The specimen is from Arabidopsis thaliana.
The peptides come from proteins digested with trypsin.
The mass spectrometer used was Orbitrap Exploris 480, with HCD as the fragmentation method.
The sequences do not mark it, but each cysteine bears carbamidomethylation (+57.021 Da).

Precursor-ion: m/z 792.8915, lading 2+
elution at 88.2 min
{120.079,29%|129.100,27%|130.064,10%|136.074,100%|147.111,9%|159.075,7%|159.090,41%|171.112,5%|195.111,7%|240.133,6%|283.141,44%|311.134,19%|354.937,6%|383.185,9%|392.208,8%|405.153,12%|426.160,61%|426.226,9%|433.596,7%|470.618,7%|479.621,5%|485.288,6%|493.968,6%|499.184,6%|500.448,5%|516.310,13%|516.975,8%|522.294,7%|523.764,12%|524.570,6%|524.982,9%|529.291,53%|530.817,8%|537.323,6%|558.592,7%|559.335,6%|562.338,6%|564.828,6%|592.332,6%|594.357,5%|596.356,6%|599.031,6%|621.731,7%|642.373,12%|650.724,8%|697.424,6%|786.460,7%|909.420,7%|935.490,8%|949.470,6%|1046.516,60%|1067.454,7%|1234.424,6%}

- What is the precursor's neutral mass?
  Mass (neutral) 1583.768 Da, computed as (m/z − 1.00728) × 2.

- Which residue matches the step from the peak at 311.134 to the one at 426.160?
  The observed gap, 115.026, agrees with the residue mass of aspartate (D), 115.027.

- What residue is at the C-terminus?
  Lysine, symbol K.

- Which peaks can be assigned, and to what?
  147.11 is y1, 529.29 is y5, 642.37 is y6, 949.47 is y8, 1046.52 is y9, 523.76 is y9++, 311.13 is b2, 426.16 is b3, 129.10 is y1-H2O, 283.14 is a2, 383.19 is internal-PEGV, 405.15 is internal-PFC, 120.08 is F immonium, 136.07 is Y immonium

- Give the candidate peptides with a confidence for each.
  YFDLPFCIPEGVK, probability 99%